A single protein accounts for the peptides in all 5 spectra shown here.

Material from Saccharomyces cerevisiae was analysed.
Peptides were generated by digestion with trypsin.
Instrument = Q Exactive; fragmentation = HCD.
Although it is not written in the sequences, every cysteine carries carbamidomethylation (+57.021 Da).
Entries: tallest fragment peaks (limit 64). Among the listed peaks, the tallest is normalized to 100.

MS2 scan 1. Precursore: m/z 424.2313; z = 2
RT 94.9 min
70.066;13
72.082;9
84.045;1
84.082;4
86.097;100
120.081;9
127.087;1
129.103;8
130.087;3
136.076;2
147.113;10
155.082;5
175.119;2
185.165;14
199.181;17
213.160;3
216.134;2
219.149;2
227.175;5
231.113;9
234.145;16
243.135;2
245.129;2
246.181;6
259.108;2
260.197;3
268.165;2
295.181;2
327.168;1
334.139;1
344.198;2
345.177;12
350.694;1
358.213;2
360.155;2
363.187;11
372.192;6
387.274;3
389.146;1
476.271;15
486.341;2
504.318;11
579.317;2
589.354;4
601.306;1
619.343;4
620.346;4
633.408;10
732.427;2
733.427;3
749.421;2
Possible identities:
  (pyro)-QFLLESK, 99%
Identified fragments: 84.045 (a1), 84.082 (imm(K-NH3)), 86.097 (imm(L/I)), 120.081 (imm(F)), 129.103 (y1-H2O), 130.087 (y1-NH3), 147.113 (y1), 199.181 (int. LL-CO), 216.134 (y2-H2O), 227.175 (int. LL), 231.113 (a2), 234.145 (y2), 243.135 (int. LE), 259.108 (b2), 295.181 (y5 2+), 344.198 (a3), 345.177 (y3-H2O), 363.187 (y3), 372.192 (b3), 476.271 (y4), 589.354 (y5)

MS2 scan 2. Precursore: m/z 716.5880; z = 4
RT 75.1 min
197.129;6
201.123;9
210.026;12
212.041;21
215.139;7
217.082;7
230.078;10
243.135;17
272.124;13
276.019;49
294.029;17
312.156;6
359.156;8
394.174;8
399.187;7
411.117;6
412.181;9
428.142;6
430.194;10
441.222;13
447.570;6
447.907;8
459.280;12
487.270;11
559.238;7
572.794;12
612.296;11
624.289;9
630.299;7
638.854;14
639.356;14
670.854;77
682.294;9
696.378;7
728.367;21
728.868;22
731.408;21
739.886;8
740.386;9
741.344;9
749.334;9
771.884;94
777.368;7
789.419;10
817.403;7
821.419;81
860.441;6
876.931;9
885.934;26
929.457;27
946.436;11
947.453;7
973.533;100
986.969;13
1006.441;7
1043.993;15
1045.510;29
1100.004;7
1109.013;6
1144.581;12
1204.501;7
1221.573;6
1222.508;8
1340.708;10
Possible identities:
  STTSASLENDSEVSDPVVVETM(ox)KHER, 99%
Identified fragments: 197.129 (int. PV), 201.123 (int. SL), 215.139 (int. LE-CO), 217.082 (int. SE), 230.078 (int. ND), 243.135 (int. LE), 272.124 (b3-H2O), 312.156 (int. DPV), 359.156 (b4-H2O), 399.187 (int. VSDP), 430.194 (b5-H2O), 441.222 (y3), 447.570 (y11 3+), 447.907 (y11 3+ isotope), 572.794 (y9 2+), 638.854 (y11-CH4SO 2+), 639.356 (y11-CH4SO 2+ isotope), 670.854 (y11 2+), 728.367 (y12 2+), 728.868 (y12 2+ isotope), 739.886 (y13-CH4SO 2+), 740.386 (y13-CH4SO 2+ isotope), 771.884 (y13 2+), 777.368 (b8), 789.419 (y14-CH4SO 2+), 817.403 (y6), 821.419 (y14 2+), 876.931 (y15-H2O 2+), 885.934 (y15 2+), 929.457 (y16 2+), 946.436 (y7), 986.969 (y17 2+), 1006.441 (b10), 1043.993 (y18 2+), 1045.510 (y8), 1100.004 (y19-NH3 2+), 1144.581 (y9), 1204.501 (b12-H2O), 1222.508 (b12), 1340.708 (y11)

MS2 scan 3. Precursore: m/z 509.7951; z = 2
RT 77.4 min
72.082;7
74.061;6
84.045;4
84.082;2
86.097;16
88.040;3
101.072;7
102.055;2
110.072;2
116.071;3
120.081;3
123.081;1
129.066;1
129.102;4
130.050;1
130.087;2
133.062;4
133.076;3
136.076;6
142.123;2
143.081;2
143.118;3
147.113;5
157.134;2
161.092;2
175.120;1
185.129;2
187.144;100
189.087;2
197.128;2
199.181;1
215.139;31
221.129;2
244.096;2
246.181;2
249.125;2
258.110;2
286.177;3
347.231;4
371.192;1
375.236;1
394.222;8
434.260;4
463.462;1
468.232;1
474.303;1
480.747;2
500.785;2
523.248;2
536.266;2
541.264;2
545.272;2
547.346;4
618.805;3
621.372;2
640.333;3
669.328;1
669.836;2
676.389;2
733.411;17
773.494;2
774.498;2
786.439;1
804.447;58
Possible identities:
  TLAGELSTVK, 99%
Identified fragments: 72.082 (imm(V)), 74.061 (a1), 84.045 (imm(E-H2O)), 84.082 (imm(K-NH3)), 86.097 (imm(L/I)), 101.072 (int. AG-CO), 102.055 (imm(E)), 129.066 (int. AG), 129.102 (y1-H2O), 130.087 (y1-NH3), 147.113 (y1), 157.134 (int. LA-CO), 161.092 (int. ST-CO), 185.129 (int. LA), 187.144 (a2), 189.087 (int. ST), 197.128 (b2-H2O), 215.139 (b2), 246.181 (y2), 258.110 (int. AGE), 286.177 (b3), 347.231 (y3), 371.192 (int. LAGE), 434.260 (y4), 500.785 (precursor-H2O 2+), 547.346 (y5), 676.389 (y6), 733.411 (y7), 786.439 (y8-H2O), 804.447 (y8)

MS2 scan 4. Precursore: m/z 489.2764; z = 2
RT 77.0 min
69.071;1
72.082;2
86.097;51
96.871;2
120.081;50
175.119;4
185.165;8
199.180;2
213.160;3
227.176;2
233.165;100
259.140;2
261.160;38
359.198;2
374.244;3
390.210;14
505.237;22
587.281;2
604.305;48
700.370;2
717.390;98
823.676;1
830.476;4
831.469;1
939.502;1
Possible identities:
  FIIVDNTR, 99%
Identified fragments: 72.082 (imm(V)), 86.097 (imm(L/I)), 120.081 (imm(F)), 175.119 (y1), 185.165 (int. IV-CO), 199.180 (int. II-CO), 213.160 (int. IV), 227.176 (int. II), 233.165 (a2), 259.140 (y2-NH3), 261.160 (b2), 359.198 (y6 2+), 374.244 (b3), 390.210 (y3), 505.237 (y4), 587.281 (y5-NH3), 604.305 (y5), 700.370 (y6-NH3), 717.390 (y6), 830.476 (y7)

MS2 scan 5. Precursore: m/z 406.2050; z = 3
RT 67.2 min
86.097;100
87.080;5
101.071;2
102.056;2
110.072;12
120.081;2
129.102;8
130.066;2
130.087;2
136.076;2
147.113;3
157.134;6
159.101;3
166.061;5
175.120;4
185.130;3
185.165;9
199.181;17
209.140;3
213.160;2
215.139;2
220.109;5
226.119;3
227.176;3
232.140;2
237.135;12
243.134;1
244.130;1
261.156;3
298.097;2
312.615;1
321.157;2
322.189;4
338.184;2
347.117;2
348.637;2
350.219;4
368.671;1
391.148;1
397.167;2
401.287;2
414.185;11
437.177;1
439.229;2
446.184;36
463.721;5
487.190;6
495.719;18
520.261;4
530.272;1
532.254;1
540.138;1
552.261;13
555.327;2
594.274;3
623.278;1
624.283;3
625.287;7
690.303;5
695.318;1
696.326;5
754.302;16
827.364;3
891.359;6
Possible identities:
  IIVHCWM(ox)NK, 99%
Identified fragments: 86.097 (imm(L/I)), 110.072 (imm(H)), 129.102 (y1-H2O), 130.087 (y1-NH3), 147.113 (y1), 185.165 (int. IV-CO), 199.181 (a2), 209.140 (int. VH-CO), 213.160 (int. IV), 227.176 (b2), 237.135 (int. VH), 244.130 (y2-NH3), 261.156 (y2), 298.097 (int. HC), 347.117 (int. CW), 350.219 (int. IVH), 397.167 (int. VHC), 414.185 (y6-CH4SO 2+), 446.184 (y6 2+), 463.721 (y7-CH4SO 2+), 495.719 (y7 2+), 520.261 (y8-CH4SO 2+), 530.272 (y4-CH4SO), 552.261 (y8 2+), 594.274 (y4), 690.303 (y5-CH4SO), 754.302 (y5), 827.364 (y6-CH4SO), 891.359 (y6)

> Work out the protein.
Cell division control protein 73 (CDC73, Q06697).

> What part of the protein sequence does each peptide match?
IIVHCWMNK (69-77), TLAGELSTVK (137-146), STTSASLENDSEVSDPVVVETMKHER (147-172), QFLLESK (257-263), FIIVDNTR (293-300).

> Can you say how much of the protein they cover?
The protein has 393 residues and they cover 60 of them (15%).